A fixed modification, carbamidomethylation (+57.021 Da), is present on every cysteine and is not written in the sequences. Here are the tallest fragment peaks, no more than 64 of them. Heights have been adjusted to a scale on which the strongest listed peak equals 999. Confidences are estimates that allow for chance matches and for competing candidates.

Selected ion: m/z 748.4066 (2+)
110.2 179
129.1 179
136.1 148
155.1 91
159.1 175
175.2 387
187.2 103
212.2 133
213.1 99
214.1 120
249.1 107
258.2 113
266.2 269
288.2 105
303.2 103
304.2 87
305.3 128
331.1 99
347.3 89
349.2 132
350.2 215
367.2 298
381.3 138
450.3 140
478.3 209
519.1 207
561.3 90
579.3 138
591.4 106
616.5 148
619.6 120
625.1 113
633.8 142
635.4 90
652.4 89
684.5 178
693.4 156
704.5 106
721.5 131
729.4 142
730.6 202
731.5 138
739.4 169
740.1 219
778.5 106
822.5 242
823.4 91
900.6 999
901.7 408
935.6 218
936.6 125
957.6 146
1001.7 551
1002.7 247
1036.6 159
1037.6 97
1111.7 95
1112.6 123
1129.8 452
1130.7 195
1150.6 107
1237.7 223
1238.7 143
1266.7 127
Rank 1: QTHQTPVIMLTAR (99%)
Elemental formula: C64H110N20O19S
Calculated mass: 1494.7977 Da
Error: +0.6 ppm
Share of listed intensity explained: 52%
Bond coverage: 11 of 12
Protein: Transcriptional regulatory protein CpxR (cpxR, P0AE89)
Position in protein: 68-80
Peak assignments:
* 175.2 = y1
* 347.3 = y3
* 591.4 = y5
* 704.5 = y6
* 900.6 = y8
* 1001.7 = y9
* 1129.8 = y10
* 1266.7 = y11
* 684.5 = y12(2+)
* 367.2 = b3
* 693.4 = b6
* 1036.6 = b9
* 1111.7 = y10-18
* 1112.6 = y10-17
* 212.2 = b2-18
* 349.2 = b3-18
* 350.2 = b3-17
* 478.3 = b4-17
* 579.3 = b5-17
* 739.4 = parent-18(2+)
* 110.2 = imm H
* 901.7 = y8+i
* 1002.7 = y9+i
* 1037.6 = b9+i
* 1130.7 = y10+i

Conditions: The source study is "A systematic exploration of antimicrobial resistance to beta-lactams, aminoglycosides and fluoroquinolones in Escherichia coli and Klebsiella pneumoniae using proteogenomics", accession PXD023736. Sample from Escherichia coli. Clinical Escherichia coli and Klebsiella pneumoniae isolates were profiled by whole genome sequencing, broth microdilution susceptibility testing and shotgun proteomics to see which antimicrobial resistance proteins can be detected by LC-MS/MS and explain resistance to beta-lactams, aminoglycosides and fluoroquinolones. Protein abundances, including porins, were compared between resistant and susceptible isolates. Sample details: material: cell pellet; medium: Mueller-Hinton II broth; time: overnight culture. Protease: trypsin. The instrument was Orbitrap Fusion Lumos, and the fragmentation method was HCD. MS2 resolution: low (0.5 m/z tolerance).